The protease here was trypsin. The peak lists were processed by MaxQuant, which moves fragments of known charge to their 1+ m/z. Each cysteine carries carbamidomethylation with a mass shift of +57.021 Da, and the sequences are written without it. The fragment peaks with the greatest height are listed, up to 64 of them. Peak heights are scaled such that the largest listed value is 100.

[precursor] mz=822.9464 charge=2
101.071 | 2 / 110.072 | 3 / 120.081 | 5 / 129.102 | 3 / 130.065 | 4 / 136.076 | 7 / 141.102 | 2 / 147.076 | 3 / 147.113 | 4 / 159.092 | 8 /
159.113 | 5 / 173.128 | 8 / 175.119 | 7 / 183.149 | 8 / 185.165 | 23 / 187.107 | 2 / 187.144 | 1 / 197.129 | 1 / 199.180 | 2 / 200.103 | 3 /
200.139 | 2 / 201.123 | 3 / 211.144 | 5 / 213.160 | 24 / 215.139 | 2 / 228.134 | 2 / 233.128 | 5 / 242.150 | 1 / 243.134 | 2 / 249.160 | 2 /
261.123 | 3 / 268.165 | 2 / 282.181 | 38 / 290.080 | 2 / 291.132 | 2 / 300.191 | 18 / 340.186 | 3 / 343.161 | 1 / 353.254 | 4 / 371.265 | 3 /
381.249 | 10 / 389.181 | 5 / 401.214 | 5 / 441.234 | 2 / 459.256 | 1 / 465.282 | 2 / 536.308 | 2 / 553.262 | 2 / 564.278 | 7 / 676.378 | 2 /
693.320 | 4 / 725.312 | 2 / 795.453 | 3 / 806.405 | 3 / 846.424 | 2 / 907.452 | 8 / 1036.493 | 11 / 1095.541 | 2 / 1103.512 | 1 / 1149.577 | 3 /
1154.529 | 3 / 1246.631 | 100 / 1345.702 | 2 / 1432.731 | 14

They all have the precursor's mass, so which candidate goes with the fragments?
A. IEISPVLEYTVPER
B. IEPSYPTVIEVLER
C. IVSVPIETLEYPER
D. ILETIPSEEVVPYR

Result: C, IVSVPIETLEYPER.

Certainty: 99%
Identified fragments: immonium Y at 136.076, internal-VS-28 at 159.113, y1 at 175.119, internal-PI-28 at 183.149, a2 at 185.165, internal-VS at 187.107, internal-TL-28 at 187.144, internal-VP at 197.129, internal-PI at 211.144, b2 at 213.160, internal-TL at 215.139, internal-YP-28 at 233.128, internal-IE at 243.134, internal-YP at 261.123, b3-18 at 282.181, b3 at 300.191, internal-PIE at 340.186, b4-18 at 381.249, y3 at 401.214, internal-PIET at 441.234, y4 at 564.278, y5 at 693.320, y6 at 806.405, y7 at 907.452, y8 at 1036.493, y9 at 1149.577, y10 at 1246.631, y11 at 1345.702, y12 at 1432.731